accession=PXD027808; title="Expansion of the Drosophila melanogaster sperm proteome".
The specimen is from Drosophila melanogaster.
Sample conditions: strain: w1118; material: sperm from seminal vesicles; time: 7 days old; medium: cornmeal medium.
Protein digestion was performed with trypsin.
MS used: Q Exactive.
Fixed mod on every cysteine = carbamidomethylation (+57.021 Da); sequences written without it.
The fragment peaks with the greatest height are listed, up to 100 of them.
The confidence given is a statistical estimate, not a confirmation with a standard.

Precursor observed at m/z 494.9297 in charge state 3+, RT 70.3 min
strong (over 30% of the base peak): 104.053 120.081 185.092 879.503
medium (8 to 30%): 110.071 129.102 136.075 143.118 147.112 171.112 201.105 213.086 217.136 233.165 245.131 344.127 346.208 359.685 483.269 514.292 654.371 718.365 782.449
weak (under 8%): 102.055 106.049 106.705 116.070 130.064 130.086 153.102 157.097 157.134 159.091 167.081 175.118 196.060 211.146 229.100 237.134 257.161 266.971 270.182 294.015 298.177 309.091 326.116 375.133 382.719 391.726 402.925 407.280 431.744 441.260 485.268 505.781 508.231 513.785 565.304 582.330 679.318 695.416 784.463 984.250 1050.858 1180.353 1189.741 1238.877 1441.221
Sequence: DPMLFPSLVHAQK - 99%
Molecular formula: C68H107N17O18S
Theoretical neutral mass: 1481.7701 Da
Explained intensity: 65%
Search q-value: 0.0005
Precursor neutral mass: 1481.767 Da
Peak identities: [(104.053, "imm(M)"), (110.071, "imm(H)"), (120.081, "imm(F)"), (129.102, "y1-H2O"), (130.086, "y1-NH3"), (147.112, "y1"), (185.092, "a2"), (201.105, "int(PM-CO)"), (213.086, "b2"), (217.136, "int(ML-CO)"), (229.100, "int(PM)"), (237.134, "int(VH)"), (245.131, "int(ML)"), (257.161, "y2-H2O"), (298.177, "int(PSL)"), (326.116, "b3-H2O"), (344.127, "b3"), (346.208, "y3"), (382.719, "y7-H2O++"), (391.726, "y7++"), (431.744, "y8-NH3++"), (483.269, "y4"), (513.785, "y9++"), (565.304, "y5-NH3"), (582.330, "y5"), (695.416, "y6"), (782.449, "y7"), (879.503, "y8")]